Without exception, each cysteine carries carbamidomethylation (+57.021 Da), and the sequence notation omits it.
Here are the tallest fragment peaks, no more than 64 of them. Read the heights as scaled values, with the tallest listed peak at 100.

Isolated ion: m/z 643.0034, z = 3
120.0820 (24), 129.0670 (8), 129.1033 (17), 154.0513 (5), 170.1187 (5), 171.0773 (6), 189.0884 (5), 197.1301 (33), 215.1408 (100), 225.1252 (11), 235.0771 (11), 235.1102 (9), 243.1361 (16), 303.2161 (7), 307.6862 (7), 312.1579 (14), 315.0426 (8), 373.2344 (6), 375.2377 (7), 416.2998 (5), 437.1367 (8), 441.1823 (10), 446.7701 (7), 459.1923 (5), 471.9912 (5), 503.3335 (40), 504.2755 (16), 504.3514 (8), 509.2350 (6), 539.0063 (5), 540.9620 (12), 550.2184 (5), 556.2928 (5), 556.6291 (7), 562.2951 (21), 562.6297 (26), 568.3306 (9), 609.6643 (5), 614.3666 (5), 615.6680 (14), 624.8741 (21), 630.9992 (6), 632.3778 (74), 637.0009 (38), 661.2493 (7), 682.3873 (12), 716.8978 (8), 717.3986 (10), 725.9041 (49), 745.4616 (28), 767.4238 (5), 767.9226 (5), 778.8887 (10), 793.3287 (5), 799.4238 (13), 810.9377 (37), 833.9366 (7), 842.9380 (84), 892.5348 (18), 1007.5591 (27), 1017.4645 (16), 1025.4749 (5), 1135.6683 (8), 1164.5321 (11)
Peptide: EISM(ox)SDLKDFLESIRK (very strong, 99%)
Chemical formula: C83H139N21O29S
Calculated mass: 1925.9768 Da
Protein match: Exocyst complex component 6 (EXOC6, Q8TAG9)
Species: Homo sapiens
Neutral mass: 1925.988 Da
Residues whose order the peaks leave open: E1-I2, R15-K16
Peak assignments:
mz,ion
215.1408,a2
842.9380,y14++
632.3778,y5
725.9041,y12++
503.3335,y4
637.0009,p-H2O+++
810.9377,y14-CH4SO++
745.4616,y6
1007.5591,y8
562.6297,y14+++ M+1
120.0820,Imm-F
562.2951,y14+++
624.8741,y10++
892.5348,y7
129.1033,y1-H2O
1017.4645,b9-H2O
243.1361,b2
312.1579,b3-H2O
799.4238,y13++
682.3873,y11++
235.0771,int(SM(ox))
1164.5321,b10-H2O
225.1252,b2-H2O
717.3986,y12-H2O++ M+1
568.3306,y9++
437.1367,int(SM(ox)SD)
716.8978,y12-H2O++
446.7701,y7++
833.9366,y14-H2O++
307.6862,y5-H2O++
303.2161,y2
661.2493,b6-H2O
509.2350,b9-H2O++
373.2344,y6++
416.2998,y3
767.9226,y13-CH4SO++ M+1
614.3666,y5-H2O
459.1923,b4-H2O
767.4238,y13-CH4SO++

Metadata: The biological material was derived from Homo sapiens. Digest: trypsin. Fragmentation used: HCD.